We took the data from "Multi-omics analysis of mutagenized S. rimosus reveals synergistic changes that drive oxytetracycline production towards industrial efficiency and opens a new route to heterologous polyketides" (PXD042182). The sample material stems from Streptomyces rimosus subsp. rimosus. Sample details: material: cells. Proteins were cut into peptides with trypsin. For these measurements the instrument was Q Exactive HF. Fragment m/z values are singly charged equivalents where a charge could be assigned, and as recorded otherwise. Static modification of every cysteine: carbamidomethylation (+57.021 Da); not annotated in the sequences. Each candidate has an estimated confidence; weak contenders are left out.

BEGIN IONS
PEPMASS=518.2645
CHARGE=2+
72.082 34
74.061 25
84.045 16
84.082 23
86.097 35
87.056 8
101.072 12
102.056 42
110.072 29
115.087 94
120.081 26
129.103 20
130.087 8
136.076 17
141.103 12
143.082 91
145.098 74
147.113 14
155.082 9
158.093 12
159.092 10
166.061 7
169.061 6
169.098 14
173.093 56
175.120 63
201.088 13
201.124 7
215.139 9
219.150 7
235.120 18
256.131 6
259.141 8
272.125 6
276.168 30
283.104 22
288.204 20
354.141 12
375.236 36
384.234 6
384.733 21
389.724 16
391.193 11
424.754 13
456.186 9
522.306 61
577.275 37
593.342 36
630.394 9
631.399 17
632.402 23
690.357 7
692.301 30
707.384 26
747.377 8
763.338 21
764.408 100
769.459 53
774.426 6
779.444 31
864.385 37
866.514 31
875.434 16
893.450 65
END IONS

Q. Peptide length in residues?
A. It contains 10 residues.

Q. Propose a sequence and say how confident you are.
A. AAEGNAFVTR
Probability correct: 0.99

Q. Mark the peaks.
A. 72.082 immonium V, 74.061 immonium T, 84.045 immonium E-18, 87.056 immonium N, 102.056 immonium E, 115.087 a(2), 120.081 immonium F, 143.082 b(2), 158.093 y(1)-17, 173.093 int(AE-28), 175.120 y(1), 201.088 int(AE), 201.124 int(VT), 259.141 y(2)-17, 272.125 b(3), 276.168 y(2), 375.236 y(3), 522.306 y(4), 593.342 y(5), 690.357 y(6)-17, 707.384 y(6), 747.377 y(7)-17, 764.408 y(7), 875.434 y(8)-18, 893.450 y(8)

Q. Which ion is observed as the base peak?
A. The annotation at m/z 764.408 is y(7), which stands for the last 7 residues (GNAFVTR), charge 1+.

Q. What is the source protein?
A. Cholestanetriol 26-monooxygenase (vdh1, A0ABY3YRP2), residues 205 to 214.

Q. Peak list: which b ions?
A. b2 and b3.

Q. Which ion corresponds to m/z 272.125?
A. m/z 272.125 is labelled b(3), which refers to the first 3 residues (AAE), charge 1+.